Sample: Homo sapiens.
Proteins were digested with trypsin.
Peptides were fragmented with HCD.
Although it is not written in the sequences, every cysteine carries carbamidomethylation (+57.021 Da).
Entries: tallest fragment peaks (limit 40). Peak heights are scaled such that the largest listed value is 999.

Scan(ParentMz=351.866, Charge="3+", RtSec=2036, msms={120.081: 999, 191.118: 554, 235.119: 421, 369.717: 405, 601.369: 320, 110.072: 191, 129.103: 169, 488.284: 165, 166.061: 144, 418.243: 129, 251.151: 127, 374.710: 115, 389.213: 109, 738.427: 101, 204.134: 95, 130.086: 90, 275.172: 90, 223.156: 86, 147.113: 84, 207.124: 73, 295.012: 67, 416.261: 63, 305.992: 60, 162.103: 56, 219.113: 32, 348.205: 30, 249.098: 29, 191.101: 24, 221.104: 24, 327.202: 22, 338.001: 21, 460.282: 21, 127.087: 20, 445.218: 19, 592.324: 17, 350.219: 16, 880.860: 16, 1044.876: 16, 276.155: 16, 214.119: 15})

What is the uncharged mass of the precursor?
A neutral mass of 1052.576 Da follows from (m/z − 1.00728) × 3.

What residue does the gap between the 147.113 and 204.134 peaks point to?
The interval measures 57.021 and matches glycine (G), residue mass 57.021.

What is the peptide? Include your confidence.
AFPHLVNAGK (confidence 0.99)

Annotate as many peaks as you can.
y1 at 147.113; y2 at 204.134; y3 at 275.172; y4 at 389.213; y5 at 488.284; y6 at 601.369; y7 at 738.427; y7^2+ at 369.717; y8^2+ at 418.243; b2 at 219.113; y1-18 at 129.103; y1-17 at 130.086; a2 at 191.118; internal-PH-28 at 207.124; internal-VN at 214.119; internal-HL-28 at 223.156; internal-PH at 235.119; internal-HL at 251.151; internal-LVN at 327.202; internal-PHL at 348.205; internal-HLV at 350.219; immonium H at 110.072; immonium F at 120.081

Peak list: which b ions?
b2.

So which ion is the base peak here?
m/z 120.081 = immonium F; the immonium ion of phenylalanine.

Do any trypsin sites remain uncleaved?
There are none.